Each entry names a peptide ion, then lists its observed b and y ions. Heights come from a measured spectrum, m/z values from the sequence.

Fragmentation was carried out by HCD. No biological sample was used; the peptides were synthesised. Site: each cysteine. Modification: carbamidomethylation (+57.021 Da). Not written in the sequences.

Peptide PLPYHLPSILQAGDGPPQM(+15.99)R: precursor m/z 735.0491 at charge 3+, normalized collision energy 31
175.12,100 y1
211.14,63 b2
308.20,1 b3
322.66,25 y5 2+
351.17,26 y6 2+
409.73,8 b7 2+
437.20,11 y8 2+
450.21,8 y3
453.25,8 b8 2+
471.26,4 b4
472.72,3 y9 2+
509.79,14 b9 2+
547.27,31 y4
566.33,3 b10 2+
608.32,27 b5
630.36,14 b11 2+
644.32,39 y5
649.83,3 y12 2+
693.35,3 y13 2+
701.34,38 y6
721.40,51 b6
798.41,15 y15 2+
816.37,10 y7
873.39,37 y8
905.49,12 b8
941.50,3 b18 2+
944.43,23 y9
997.00,3 y18 2+
1018.57,14 b9
1072.48,8 y10
1131.66,17 b10
1185.57,3 y11
1259.71,2 b11
1330.75,1 b12
1559.82,2 b15

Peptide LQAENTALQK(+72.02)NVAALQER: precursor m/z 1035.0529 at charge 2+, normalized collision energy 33
175.12,28 y1
242.15,69 b2
304.16,16 y2
313.19,32 b3
432.22,39 y3
442.23,10 b4
545.30,41 y4
556.27,4 b5
616.34,50 y5
657.32,7 b6
687.38,74 y6
728.36,6 b7
786.45,29 y7
841.44,4 b8
900.49,73 y8
969.50,3 b9
1100.61,84 y9
1169.62,5 b10
1228.66,100 y10
1283.66,2 b11
1341.75,88 y11
1382.73,2 b12
1412.79,65 y12
1513.83,30 y13
1627.88,30 y14
1756.92,10 y15
1827.96,18 y16

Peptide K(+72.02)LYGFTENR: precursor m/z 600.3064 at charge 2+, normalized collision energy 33
175.12,24 y1
289.16,9 y2
314.21,15 b2
418.20,5 y3
477.27,8 b3
519.25,8 y4
666.32,7 y5
723.34,36 y6
886.41,100 y7
999.49,19 y8

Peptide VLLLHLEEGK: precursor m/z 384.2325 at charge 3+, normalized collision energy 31
147.11,21 y1
204.13,61 y2
213.16,31 b2
333.18,13 y3
356.68,91 y6 2+
409.76,4 b7 2+
413.23,68 y7 2+
462.22,23 y4
469.77,100 y8 2+
526.31,100 y9 2+
575.30,61 y5
712.36,64 y6
825.45,37 y7
938.53,7 y8